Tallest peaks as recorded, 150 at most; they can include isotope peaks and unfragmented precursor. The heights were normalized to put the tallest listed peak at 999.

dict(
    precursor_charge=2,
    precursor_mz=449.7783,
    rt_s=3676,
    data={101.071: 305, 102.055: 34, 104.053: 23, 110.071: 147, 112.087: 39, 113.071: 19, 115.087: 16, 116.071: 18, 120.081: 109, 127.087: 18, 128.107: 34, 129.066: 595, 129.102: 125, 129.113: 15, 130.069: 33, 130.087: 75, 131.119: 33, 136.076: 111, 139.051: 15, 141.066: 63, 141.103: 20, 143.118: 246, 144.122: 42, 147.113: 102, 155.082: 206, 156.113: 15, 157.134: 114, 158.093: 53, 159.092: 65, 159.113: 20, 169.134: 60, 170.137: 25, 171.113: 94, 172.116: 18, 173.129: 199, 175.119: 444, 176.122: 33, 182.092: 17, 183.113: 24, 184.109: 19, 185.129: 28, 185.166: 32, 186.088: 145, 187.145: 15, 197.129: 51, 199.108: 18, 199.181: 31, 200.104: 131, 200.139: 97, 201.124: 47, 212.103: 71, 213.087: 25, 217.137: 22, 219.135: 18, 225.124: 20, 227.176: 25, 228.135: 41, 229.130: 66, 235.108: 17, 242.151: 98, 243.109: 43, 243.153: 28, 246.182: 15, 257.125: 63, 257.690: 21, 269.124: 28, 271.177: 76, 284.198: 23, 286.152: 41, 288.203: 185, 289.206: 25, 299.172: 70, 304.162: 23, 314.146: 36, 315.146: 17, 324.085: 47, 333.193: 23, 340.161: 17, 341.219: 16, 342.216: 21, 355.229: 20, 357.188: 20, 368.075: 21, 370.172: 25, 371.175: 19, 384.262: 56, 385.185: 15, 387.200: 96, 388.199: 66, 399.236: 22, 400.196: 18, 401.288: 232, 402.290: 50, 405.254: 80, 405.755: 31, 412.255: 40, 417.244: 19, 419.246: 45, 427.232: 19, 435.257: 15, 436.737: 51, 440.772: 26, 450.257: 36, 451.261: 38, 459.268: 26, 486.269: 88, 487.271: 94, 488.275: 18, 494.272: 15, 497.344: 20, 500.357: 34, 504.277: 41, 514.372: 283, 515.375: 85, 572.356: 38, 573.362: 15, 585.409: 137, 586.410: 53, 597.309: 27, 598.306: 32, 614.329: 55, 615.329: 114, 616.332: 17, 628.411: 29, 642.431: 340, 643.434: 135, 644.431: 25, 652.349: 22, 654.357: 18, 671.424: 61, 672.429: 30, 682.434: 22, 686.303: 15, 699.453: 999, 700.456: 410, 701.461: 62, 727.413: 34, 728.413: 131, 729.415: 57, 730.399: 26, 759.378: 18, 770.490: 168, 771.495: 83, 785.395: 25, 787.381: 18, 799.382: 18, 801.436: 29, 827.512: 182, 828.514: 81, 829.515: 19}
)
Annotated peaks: 175.119 y1+; 288.203 y2+; 401.288 y3+; 514.372 y4+; 585.409 y5+; 642.431 y6+; 699.453 y7+; 770.490 y8+; 827.512 y9+; 129.066 b2+; 200.104 b3+; 257.125 b4+; 314.146 b5+; 385.185 b6+; 158.093 y1-NH3+; 271.177 y2-NH3+; 384.262 y3-NH3+; 497.344 y4-NH3+; 182.092 b3-H2O+; 101.071 a2+; 229.130 a4+; 286.152 a5+; 357.188 a6+; 440.772 precursor-H2O++; 157.134 internal-AL-CO; 185.129 internal-AL; 186.088 internal-GAG; 199.181 internal-LL-CO; 227.176 internal-LL; 242.151 internal-GAL; 243.109 internal-GAGG; 299.172 internal-GGAL; 112.087 immonium R-NH3; 129.113 immonium R; 130.069 b2+ M+1; 176.122 y1+ M+1; 243.153 internal-GAL M+1; 289.206 y2+ M+1; 315.146 b5+ M+1; 402.290 y3+ M+1; 515.375 y4+ M+1; 586.410 y5+ M+1; 643.434 y6+ M+1; 700.456 y7+ M+1; 701.461 y7+ M+2; 771.495 y8+ M+1; 828.514 y9+ M+1; 829.515 y9+ M+2
Possible identities:
  AGAGGALLLR, 99%
Modified residues: none; Calculated mass: 897.5396 Da; Precursor mass error: +2.7 ppm; Explained intensity: 58%; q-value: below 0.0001; Species: Bombyx mori; Precursor neutral mass: 897.542 Da; Order not fixed by the main ion series: none

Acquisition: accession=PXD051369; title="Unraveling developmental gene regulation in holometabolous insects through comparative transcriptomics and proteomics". Organism of origin: Bombyx mori. The sample: material: whole animal; time: pupa, day 3 post-pupation; stage: pupa. The sample was digested using trypsin. Data were collected with HCD fragmentation on Orbitrap Exploris 480.